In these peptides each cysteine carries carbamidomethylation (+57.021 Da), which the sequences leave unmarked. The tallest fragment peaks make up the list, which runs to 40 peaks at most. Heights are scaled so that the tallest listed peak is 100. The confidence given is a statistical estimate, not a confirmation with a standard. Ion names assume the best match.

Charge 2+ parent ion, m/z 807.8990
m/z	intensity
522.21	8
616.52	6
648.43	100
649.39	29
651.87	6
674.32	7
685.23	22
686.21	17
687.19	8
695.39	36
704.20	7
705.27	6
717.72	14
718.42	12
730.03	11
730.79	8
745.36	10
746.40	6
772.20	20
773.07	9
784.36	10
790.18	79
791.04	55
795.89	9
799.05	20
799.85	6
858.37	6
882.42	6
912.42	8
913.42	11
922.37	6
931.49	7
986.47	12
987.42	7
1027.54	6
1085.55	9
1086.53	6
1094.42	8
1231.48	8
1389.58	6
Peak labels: {"y5": 674.32, "y6": 745.36, "y7": 858.37, "y9": 986.47, "y10": 1085.55, "y8-NH3": 912.42, "prec-H2O^2": 799.05, "y6 iso1": 746.40, "y9 iso1": 987.42, "y10 iso1": 1086.53}
Potential peptides:
* AMEVVVGALAAHCMR, 90%
Species: Chlamydomonas reinhardtii | Measured neutral mass: 1613.783 Da | Order not fixed by the main ion series: A1-V5, G7-A8, A11-R15

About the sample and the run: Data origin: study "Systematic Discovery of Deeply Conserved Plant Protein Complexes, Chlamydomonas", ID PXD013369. The sample originates from Chlamydomonas reinhardtii. The sample: run type: fraction series; strain: UTEX 2337 (cell wall-less); material: whole cells; extract: nuclear extract (CelLytic PN kit); method: size exclusion fractionation (BioSep-SEC-s4000), Orbitrap Fusion; fraction: 14. Proteins were cut into peptides with trypsin. Expect fragment mass errors of up to 0.5 m/z.